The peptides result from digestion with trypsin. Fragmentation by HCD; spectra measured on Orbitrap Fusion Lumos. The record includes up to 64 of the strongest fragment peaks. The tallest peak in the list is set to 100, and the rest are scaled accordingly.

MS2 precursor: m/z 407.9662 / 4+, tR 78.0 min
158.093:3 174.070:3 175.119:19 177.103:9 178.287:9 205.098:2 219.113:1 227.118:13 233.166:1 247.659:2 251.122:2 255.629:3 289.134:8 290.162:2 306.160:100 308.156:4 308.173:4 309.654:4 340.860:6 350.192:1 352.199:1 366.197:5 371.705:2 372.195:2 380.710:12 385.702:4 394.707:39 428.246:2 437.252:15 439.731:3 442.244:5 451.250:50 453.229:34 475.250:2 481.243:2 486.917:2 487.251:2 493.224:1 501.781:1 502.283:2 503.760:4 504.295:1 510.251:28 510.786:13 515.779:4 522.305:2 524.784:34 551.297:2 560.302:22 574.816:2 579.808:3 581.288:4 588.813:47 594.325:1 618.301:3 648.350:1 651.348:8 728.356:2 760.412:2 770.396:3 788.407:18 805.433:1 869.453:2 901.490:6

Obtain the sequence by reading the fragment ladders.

Precursor (4+) at m/z 407.9662: neutral mass 1627.836 Da.

The y ladder begins at 19.018 (water plus a proton) and is read from the C-terminus:
y1 175.119: +156.101 = R
y2 306.160: +131.041 = M
y3 453.229: +147.069 = F
y4 510.251: +57.022 = G
y5 581.288: +71.037 = A
y6 728.356: +147.068 = F
MH+ minus the last y ion: 900.49 = residues not identified by this step

Beginning at a proton (1.007), read the b ions from the N-terminus:
b ion 308.173: +307.166 = residues not identified by this step
b ion 522.305: +214.132 = maybe L/I + T; order not shown
b ion 651.348: +129.043 = E
b ion 788.407: +137.059 = H
b ion 901.490: +113.083 = L/I

So far the sequence reads [gap 307.166][gap 214.132]EHLFAGFMR, with masses in place of the unread parts. I and L are not distinguished.

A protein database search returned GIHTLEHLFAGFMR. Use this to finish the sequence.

Gap 307.166 -> GIH (307.164)
Gap 214.132 -> TL (214.132)
The peptide's calculated mass is 1627.829 Da.

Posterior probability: 0.99
Fragment assignments:
158.093 y1-NH3
175.119 y1
177.103 int GF-CO
205.098 int GF
219.113 int FA
227.118 y3²⁺
255.629 y4²⁺
289.134 y2-NH3
290.162 b3-H2O
306.160 y2
308.173 b3
350.192 b9³⁺
352.199 int IHT
385.702 b7-H2O²⁺
394.707 b7²⁺
442.244 b8-H2O²⁺
451.250 b8²⁺
453.229 y3
481.243 y8-NH3²⁺
486.917 y12³⁺
487.251 y12³⁺ 13C
493.224 y4-NH3
504.295 b5-H2O
510.251 y4
515.779 b9-H2O²⁺
522.305 b5
524.784 b9²⁺
551.297 b10-H2O²⁺
560.302 b10²⁺
579.808 b11-H2O²⁺
581.288 y5
588.813 b11²⁺
651.348 b6
728.356 y6
760.412 a7
770.396 b7-H2O
788.407 b7
901.490 b8